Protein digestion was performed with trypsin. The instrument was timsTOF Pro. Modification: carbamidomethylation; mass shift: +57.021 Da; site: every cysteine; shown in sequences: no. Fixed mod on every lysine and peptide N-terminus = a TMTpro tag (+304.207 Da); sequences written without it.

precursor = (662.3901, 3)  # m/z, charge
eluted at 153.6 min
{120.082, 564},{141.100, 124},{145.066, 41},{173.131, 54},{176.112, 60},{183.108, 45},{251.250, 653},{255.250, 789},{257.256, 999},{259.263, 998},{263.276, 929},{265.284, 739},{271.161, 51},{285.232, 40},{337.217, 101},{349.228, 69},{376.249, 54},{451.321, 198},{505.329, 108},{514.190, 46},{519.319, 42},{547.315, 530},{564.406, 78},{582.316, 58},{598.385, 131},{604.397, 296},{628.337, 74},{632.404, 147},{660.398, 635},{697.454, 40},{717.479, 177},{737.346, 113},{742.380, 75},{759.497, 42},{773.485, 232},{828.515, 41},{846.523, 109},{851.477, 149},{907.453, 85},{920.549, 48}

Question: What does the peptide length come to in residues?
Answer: 13 residues in total.

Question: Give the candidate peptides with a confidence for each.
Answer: AGNILFTLDGDIK
How sure: 99%
Not ruled out: n/a

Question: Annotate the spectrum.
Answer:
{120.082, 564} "immonium F",{141.100, 124} "?",{145.066, 41} "?",{173.131, 54} "?",{176.112, 60} "?",{183.108, 45} "?",{251.250, 653} "?",{255.250, 789} "?",{257.256, 999} "?",{259.263, 998} "?",{263.276, 929} "?",{265.284, 739} "?",{271.161, 51} "?",{285.232, 40} "?",{337.217, 101} "?",{349.228, 69} "?",{376.249, 54} "b(1)",{451.321, 198} "y(1)",{505.329, 108} "?",{514.190, 46} "?",{519.319, 42} "a(3)",{547.315, 530} "b(3)",{564.406, 78} "y(2)",{582.316, 58} "?",{598.385, 131} "?",{604.397, 296} "?",{628.337, 74} "?",{632.404, 147} "a(4)",{660.398, 635} "b(4)",{697.454, 40} "?",{717.479, 177} "?",{737.346, 113} "?",{742.380, 75} "?",{759.497, 42} "?",{773.485, 232} "b(5)",{828.515, 41} "?",{846.523, 109} "?",{851.477, 149} "y(5)",{907.453, 85} "?",{920.549, 48} "b(6)"

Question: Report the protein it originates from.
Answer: non-specific serine/threonine protein kinase (Slk, A0A8C2M6Q7), residues 158 to 170; it is shared, with other genes numbering 1.

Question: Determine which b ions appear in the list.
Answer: b1, b3, b4, b5 and b6.

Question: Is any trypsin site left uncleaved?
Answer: No, none.

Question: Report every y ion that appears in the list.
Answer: y1, y2 and y5.